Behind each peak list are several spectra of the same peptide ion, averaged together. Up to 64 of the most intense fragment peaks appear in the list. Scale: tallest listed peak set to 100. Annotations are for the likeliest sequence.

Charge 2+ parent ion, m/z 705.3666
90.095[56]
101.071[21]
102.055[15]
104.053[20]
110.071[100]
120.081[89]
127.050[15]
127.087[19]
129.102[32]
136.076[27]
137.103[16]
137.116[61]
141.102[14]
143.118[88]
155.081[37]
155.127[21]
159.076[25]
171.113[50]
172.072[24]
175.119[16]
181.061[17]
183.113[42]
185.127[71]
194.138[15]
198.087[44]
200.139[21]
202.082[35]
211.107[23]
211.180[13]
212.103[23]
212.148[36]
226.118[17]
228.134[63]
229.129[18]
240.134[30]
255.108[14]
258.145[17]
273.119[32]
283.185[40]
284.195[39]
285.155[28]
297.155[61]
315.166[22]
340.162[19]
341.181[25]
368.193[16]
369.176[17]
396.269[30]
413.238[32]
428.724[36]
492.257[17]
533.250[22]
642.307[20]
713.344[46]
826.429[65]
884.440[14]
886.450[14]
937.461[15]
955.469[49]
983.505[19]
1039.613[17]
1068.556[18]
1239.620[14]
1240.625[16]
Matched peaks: 185.127 (y1), 284.195 (y2), 413.238 (y3), 642.307 (y5), 713.344 (y6), 826.429 (y7), 955.469 (y8), 1068.556 (y9), 1239.620 (y11), 171.113 (b2), 228.134 (b3), 937.461 (y8-H2O), 143.118 (a2), 200.139 (a3), 285.155 (internal GNL), 102.055 (E immonium), 1240.625 (y11 iso1)
Candidates:
1) AVGNLELANDEVR[Label:13C(6)15N(4)] | 99%
Chemical formula: C52[13C]6H98N14[15N]4O22
Theoretical neutral mass: 1408.7186 Da
Matched intensity: 33%
Taxon: Escherichia coli

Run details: Organism(s): Escherichia coli. Fragmentation used: HCD.